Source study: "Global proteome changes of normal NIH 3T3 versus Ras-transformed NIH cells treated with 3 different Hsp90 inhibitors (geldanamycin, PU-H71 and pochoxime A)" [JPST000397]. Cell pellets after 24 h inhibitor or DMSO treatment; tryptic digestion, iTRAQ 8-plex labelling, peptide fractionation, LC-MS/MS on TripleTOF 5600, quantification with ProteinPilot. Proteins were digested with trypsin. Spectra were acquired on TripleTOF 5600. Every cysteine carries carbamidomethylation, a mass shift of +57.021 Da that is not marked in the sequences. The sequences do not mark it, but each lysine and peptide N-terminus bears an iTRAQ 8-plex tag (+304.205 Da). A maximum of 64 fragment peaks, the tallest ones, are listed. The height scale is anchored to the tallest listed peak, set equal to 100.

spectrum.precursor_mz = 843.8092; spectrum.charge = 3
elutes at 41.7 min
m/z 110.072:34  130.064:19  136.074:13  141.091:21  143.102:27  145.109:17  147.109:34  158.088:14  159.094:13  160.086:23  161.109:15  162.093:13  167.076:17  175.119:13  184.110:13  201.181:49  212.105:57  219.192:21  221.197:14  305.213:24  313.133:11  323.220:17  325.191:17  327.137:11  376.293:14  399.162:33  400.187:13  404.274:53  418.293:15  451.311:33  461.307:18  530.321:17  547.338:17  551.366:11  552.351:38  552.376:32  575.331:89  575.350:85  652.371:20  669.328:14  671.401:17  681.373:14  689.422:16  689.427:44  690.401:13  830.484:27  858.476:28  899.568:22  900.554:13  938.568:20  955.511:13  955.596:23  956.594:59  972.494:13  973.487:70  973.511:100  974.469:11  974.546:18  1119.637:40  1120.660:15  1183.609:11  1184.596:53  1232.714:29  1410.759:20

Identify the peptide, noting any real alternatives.
1. VGNPWDPNILYGPLHTK: 99%

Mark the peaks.
b6 = 973.511 | b3 = 575.350 | y6 = 956.594 | int(NP) = 212.105 | b1 = 404.274 | b8 = 1184.596 | y3 = 689.427 | y7 = 1119.637 | imm H = 110.072 | y1 = 451.311 | y2 = 552.376 | y8 = 1232.714 | b5 = 858.476 | a5 = 830.484 | whole tag = 305.213 | y5 = 899.568 | y6-H2O = 938.568 | b10 = 1410.759 | b2 = 461.307 | a1 = 376.293 | b6-H2O = 955.511 | imm Y = 136.074 | imm W = 159.094 | int(NP-CO) = 184.110

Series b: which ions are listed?
b1, b2, b3, b5, b6, b8 and b10.

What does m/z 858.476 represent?
m/z 858.476 is b5: the first 5 residues (VGNPW), charge 1+.